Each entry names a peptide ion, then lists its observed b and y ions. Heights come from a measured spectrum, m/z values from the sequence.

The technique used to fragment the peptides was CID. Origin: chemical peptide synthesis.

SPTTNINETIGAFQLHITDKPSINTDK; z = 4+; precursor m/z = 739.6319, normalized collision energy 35
286.140=0.01 (b3)
301.503=0.01 (y8 3+)
339.177=0.01 (y6 2+)
339.845=0.01 (y9 3+)
363.187=0.01 (y3)
373.528=0.01 (y10 3+)
387.703=0.03 (y7 2+)
451.751=0.04 (y8 2+)
456.909=0.03 (y12 3+)
477.230=0.01 (y4)
501.230=0.03 (b5)
509.264=0.01 (y9 2+)
537.290=0.01 (y14 3+)
559.788=0.03 (y10 2+)
586.312=0.05 (y15 3+)
590.314=0.01 (y5)
614.314=0.07 (b6)
616.330=0.03 (y11 2+)
628.999=0.19 (y17 3+)
666.693=0.11 (y18 3+)
677.346=0.02 (y6)
684.859=0.17 (y12 2+)
700.376=0.07 (y19 3+)
728.043=0.03 (b20 3+)
728.357=0.04 (b7)
774.399=0.09 (y7)
781.404=0.11 (y21 3+)
789.404=0.01 (b22 3+)
805.431=0.07 (y14 2+)
819.099=0.02 (y22 3+)
857.400=0.20 (b8)
862.934=0.01 (b16 2+)
865.113=0.02 (b24 3+)
878.965=0.23 (y15 2+)
902.494=0.02 (y8)
914.484=0.14 (y16 2+)
919.476=0.03 (b17 2+)
937.138=0.05 (b26 3+)
942.994=1.00 (y17 2+)
956.829=0.02 (y26 3+)
958.448=0.07 (b9)
970.000=0.01 (b18 2+)
1017.521=0.01 (y9)
1071.532=0.02 (b10)
1091.561=0.02 (b20 2+)
1114.582=0.02 (y20 2+)
1118.569=0.01 (y10)
1128.553=0.02 (b11)
1171.603=0.04 (y21 2+)
1183.603=0.01 (b22 2+)
1199.590=0.02 (b12)
1228.145=0.01 (y22 2+)
1285.167=0.01 (y23 2+)
1335.690=0.01 (y24 2+)
1346.659=0.01 (b13)
1347.690=0.01 (b25 2+)
1368.712=0.01 (y12)

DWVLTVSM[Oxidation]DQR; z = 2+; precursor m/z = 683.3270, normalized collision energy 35
302.114=0.23 (b2)
303.178=0.12 (y2)
376.174=0.01 (y6 2+)
401.182=0.41 (b3)
418.204=0.12 (y3)
426.698=0.01 (y7 2+)
483.240=0.02 (y8 2+)
514.266=0.22 (b4)
532.774=0.07 (y9 2+)
565.240=0.20 (y4)
615.314=0.17 (b5)
625.814=0.04 (y10 2+)
652.272=1.00 (y5)
714.382=0.16 (b6)
751.340=0.32 (y6)
801.414=0.07 (b7)
852.388=0.64 (y7)
948.450=0.09 (b8)
965.472=0.50 (y8)
1063.476=0.06 (b9)
1064.541=0.16 (y9)
1191.535=0.07 (b10)

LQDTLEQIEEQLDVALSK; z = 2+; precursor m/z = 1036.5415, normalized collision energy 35
347.229=0.10 (y3)
357.177=0.04 (b3)
418.266=0.36 (y4)
458.225=0.04 (b4)
517.334=0.14 (y5)
566.298=0.01 (y10 2+)
571.309=0.09 (b5)
632.361=0.25 (y6)
686.870=0.01 (y12 2+)
700.351=0.16 (b6)
745.445=0.21 (y7)
807.933=0.01 (y14 2+)
828.410=0.17 (b7)
858.457=0.01 (y15 2+)
873.504=0.26 (y8)
915.970=0.01 (y16 2+)
941.494=0.31 (b8)
1002.547=0.43 (y9)
1070.536=0.11 (b9)
1131.589=1.00 (y10)
1199.579=0.13 (b10)
1244.673=0.49 (y11)
1327.638=0.11 (b11)
1372.732=0.34 (y12)
1440.722=0.12 (b12)
1501.774=0.40 (y13)
1555.749=0.09 (b13)
1614.859=0.07 (y14)
1654.817=0.17 (b14)
1715.906=0.05 (y15)
1725.854=0.10 (b15)
1830.933=0.09 (y16)
1838.938=0.08 (b16)
1925.970=0.01 (b17)

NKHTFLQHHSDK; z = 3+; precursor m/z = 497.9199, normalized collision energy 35
147.113=0.01 (y1)
175.090=0.03 (y3 2+)
190.606=0.01 (b3 2+)
241.130=0.01 (b4 2+)
243.145=0.10 (b2)
262.140=0.01 (y2)
312.148=0.05 (y5 2+)
314.664=0.02 (b5 2+)
349.172=0.04 (y3)
371.206=0.01 (b6 2+)
376.178=0.03 (y6 2+)
432.720=0.05 (y7 2+)
435.235=0.04 (b7 2+)
481.252=0.33 (b4)
486.231=0.60 (y4)
506.254=0.08 (y8 2+)
556.778=0.17 (y9 2+)
572.294=0.08 (b9 2+)
615.810=0.07 (b10 2+)
623.290=0.11 (y5)
625.307=1.00 (y10 2+)
628.320=0.05 (b5)
673.323=0.29 (b11 2+)
689.355=0.01 (y11 2+)
741.404=0.02 (b6)
751.348=0.04 (y6)
864.432=0.03 (y7)
869.463=0.01 (b7)
1011.501=0.02 (y8)
1112.548=0.01 (y9)

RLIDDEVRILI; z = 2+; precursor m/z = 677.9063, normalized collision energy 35
245.186=0.02 (y2)
270.192=0.01 (b2)
358.270=0.01 (y3)
383.277=0.03 (b3)
421.224=0.01 (b7 2+)
429.258=0.01 (y7 2+)
498.303=0.57 (b4)
499.275=0.31 (b8 2+)
514.371=0.02 (y4)
543.314=0.01 (y9 2+)
555.817=0.08 (b9 2+)
599.856=0.01 (y10 2+)
612.359=0.16 (b10 2+)
613.330=1.00 (b5)
613.440=1.00 (y5)
742.373=0.68 (b6)
742.482=0.68 (y6)
841.441=0.03 (b7)
857.509=0.45 (y7)
972.536=0.04 (y8)
997.543=0.01 (b8)
1085.620=0.03 (y9)
1110.627=0.01 (b9)
1198.704=0.05 (y10)
1223.711=0.01 (b10)

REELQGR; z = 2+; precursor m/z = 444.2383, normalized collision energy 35
232.140=0.15 (y2)
264.642=0.03 (b4 2+)
286.151=0.17 (b2)
357.182=0.07 (b6 2+)
360.199=0.27 (y3)
415.194=0.70 (b3)
473.283=0.53 (y4)
528.278=0.59 (b4)
602.326=0.37 (y5)
656.336=1.00 (b5)
713.358=0.52 (b6)
731.368=0.97 (y6)

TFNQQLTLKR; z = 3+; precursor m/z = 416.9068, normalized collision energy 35
152.111=0.01 (y2 2+)
175.119=0.01 (y1)
208.653=0.01 (y3 2+)
249.123=0.10 (b2)
259.176=0.01 (y4 2+)
303.214=0.01 (y2)
315.719=0.01 (y5 2+)
363.166=0.01 (b3)
379.748=0.02 (y6 2+)
443.777=0.05 (y7 2+)
491.225=0.01 (b4)
500.799=1.00 (y8 2+)
517.346=0.01 (y4)
574.333=0.06 (y9 2+)
619.283=0.01 (b5)
630.430=0.01 (y5)
732.367=0.01 (b6)
758.488=0.01 (y6)
833.415=0.01 (b7)
946.499=0.01 (b8)